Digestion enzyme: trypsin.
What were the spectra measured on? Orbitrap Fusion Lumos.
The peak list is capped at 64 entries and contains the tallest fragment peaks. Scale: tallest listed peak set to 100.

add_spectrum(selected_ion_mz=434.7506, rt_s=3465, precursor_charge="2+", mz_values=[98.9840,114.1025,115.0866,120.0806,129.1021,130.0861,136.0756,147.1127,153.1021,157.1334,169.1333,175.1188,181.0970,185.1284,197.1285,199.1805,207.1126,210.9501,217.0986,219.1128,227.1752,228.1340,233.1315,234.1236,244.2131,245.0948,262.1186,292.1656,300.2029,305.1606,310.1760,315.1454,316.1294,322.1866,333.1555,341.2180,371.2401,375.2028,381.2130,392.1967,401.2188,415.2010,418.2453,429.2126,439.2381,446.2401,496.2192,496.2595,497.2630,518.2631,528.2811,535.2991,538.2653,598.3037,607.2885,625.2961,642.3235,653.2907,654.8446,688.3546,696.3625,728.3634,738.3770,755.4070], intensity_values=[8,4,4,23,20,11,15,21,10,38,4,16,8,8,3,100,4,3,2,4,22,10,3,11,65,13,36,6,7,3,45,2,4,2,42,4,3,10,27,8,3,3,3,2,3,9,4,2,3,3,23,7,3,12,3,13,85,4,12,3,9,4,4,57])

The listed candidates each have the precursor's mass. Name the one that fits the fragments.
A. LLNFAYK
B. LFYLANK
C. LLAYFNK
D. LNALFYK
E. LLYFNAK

Candidate A, LLNFAYK.

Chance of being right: 0.99
Fragment assignments: 147.1127 -> y1; 310.1760 -> y2; 381.2130 -> y3; 528.2811 -> y4; 642.3235 -> y5; 755.4070 -> y6; 227.1752 -> b2; 341.2180 -> b3; 129.1021 -> y1-H2O; 130.0861 -> y1-NH3; 292.1656 -> y2-H2O; 625.2961 -> y5-NH3; 738.3770 -> y6-NH3; 199.1805 -> a2; 219.1128 -> internal-FA; 228.1340 -> internal-LN; 234.1236 -> internal-NF-CO; 262.1186 -> internal-NF; 333.1555 -> internal-NFA; 375.2028 -> internal-LNF; 446.2401 -> internal-LNFA; 496.2192 -> internal-NFAY; 120.0806 -> Imm-F; 136.0756 -> Imm-Y